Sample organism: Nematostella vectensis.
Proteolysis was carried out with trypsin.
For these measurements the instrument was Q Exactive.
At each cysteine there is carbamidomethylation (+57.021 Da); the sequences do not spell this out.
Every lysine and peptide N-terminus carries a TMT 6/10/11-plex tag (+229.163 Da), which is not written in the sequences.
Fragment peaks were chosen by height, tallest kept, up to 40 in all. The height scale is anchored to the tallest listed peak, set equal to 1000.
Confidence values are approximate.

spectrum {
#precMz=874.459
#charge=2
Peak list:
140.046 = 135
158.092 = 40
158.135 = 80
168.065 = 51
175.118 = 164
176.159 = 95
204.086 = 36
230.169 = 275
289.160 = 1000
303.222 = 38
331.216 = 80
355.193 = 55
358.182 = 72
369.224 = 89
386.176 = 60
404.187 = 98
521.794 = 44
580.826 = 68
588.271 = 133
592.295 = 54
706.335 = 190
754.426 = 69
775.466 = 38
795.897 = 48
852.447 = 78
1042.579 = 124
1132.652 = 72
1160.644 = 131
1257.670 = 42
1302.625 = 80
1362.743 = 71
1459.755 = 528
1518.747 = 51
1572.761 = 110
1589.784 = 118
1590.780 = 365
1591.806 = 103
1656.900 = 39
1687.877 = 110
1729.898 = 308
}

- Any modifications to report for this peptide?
  Yes, modified as follows: deamidation on N9.

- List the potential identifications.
  * TCTNPKPSN(deam)GGR: 99%

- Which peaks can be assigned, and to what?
  158.09 (y1-17), 175.12 (y1), 230.17 (tag ion), 289.16 (y3), 303.22 (a1), 331.22 (b1), 386.18 (y4-18), 404.19 (y4), 521.79 (y8^2), 580.83 (b6^2), 588.27 (y6), 592.30 (b3), 706.34 (b4), 754.43 (int PKPSN(deam)), 1042.58 (y8), 1132.65 (a6), 1160.64 (b6), 1257.67 (y10), 1459.76 (b9)